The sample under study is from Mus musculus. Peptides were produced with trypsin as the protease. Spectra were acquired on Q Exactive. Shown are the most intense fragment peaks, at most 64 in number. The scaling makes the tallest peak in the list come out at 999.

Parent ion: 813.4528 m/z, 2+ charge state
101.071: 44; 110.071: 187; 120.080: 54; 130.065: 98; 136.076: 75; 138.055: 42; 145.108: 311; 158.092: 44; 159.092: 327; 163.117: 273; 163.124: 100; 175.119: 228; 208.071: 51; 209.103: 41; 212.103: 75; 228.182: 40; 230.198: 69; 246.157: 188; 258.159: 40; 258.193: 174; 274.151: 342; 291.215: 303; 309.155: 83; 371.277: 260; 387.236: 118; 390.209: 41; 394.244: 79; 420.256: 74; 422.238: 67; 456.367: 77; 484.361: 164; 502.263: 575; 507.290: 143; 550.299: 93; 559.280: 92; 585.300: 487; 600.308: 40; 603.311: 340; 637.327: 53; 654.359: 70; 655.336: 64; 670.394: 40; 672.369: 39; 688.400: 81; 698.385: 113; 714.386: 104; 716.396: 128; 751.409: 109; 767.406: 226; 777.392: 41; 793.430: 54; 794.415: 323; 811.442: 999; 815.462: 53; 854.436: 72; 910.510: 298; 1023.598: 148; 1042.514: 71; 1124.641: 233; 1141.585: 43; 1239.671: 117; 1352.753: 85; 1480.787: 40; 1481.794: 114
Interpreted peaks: 175.119 -> y1 +R, 390.209 -> y3 +QS, 714.386 -> y6 +PNL, 811.442 -> y7 +P, 910.510 -> y8 +V, 1023.598 -> y9 +I, 1124.641 -> y10 +T, 1239.671 -> y11 +D, 1352.753 -> y12 +L, 274.151 -> b1 +[+144.1021]-E, 387.236 -> b2 +L, 502.263 -> b3 +D, 603.311 -> b4 +T, 716.396 -> b5 +I, 815.462 -> b6 +V, 158.092 -> y1-NH3, 600.308 -> y5-NH3, 793.430 -> y7-H2O, 794.415 -> y7-NH3, 585.300 -> b4-H2O, 698.385 -> b5-H2O, 246.157 -> a1, 688.400 -> a5, 212.103 -> int(PN), 309.155 -> int(PPN), 422.238 -> int(PPNL), 550.299 -> int(PPNLQ), 637.327 -> int(PPNLQS), 101.071 -> imm(Q), 145.108 -> whole tag
Proposed sequence: [+144.1021]-ELDTIVPPNLQSR
Conf.: almost certain, 99%
Runners-up: none
Molecular formula: C68[13C]3H120N19[15N]O23
Theoretical neutral mass: 1624.8906 Da
Mass error: +0.3 ppm
Share of listed intensity explained: 61%
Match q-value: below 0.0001
Protein match: Sperm-associated antigen 17 (Spag17, Q5S003)
Order taken from the database: P8-L10, Q11-S12